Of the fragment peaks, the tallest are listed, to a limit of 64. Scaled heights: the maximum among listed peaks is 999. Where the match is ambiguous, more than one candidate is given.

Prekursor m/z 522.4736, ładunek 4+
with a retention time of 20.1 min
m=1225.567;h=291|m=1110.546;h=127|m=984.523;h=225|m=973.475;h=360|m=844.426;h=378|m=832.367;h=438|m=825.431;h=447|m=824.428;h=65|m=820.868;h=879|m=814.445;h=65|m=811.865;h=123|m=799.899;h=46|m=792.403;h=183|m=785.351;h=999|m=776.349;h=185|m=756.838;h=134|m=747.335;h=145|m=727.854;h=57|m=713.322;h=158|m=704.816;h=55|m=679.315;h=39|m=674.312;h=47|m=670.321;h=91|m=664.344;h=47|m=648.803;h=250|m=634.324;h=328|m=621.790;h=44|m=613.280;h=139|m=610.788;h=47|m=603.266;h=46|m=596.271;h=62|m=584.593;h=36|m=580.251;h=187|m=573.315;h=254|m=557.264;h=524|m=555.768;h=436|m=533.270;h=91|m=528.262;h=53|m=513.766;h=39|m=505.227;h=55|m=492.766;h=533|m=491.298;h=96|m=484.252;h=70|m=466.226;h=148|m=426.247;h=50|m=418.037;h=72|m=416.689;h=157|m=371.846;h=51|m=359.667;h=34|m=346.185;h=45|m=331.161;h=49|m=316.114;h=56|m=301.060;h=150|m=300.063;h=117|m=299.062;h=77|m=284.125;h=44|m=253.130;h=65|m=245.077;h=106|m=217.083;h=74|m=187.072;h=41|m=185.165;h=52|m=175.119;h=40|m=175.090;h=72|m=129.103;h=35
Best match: MADEAGSEADHEGTHSTK(+58.01)R (possible)
Neutral mass: 2085.865 Da
What each peak is: 175.090 a2, 175.119 y1, 187.072 int. AD, 217.083 int. SE, 245.077 int. DE, 316.114 int. ADE, 555.768 y9++, 613.280 y10++, 648.803 y11++, 704.816 y12-NH3++, 713.322 y12++, 756.838 y13++, 776.349 y14-H2O++, 785.351 y14++, 811.865 y15-H2O++, 820.868 y15++, 844.426 y7, 973.475 y8, 1110.546 y9, 1225.567 y10

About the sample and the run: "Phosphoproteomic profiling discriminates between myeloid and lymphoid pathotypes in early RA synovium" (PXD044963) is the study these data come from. Organism: Homo sapiens. Experimental condition: material: synovial tissue biopsy; clinical group: rheumatoid arthritis, lymphoid pathotype; treatment: none (treatment-naive); extract: total proteome. Digestion: trypsin. The instrument in this experiment was Q Exactive.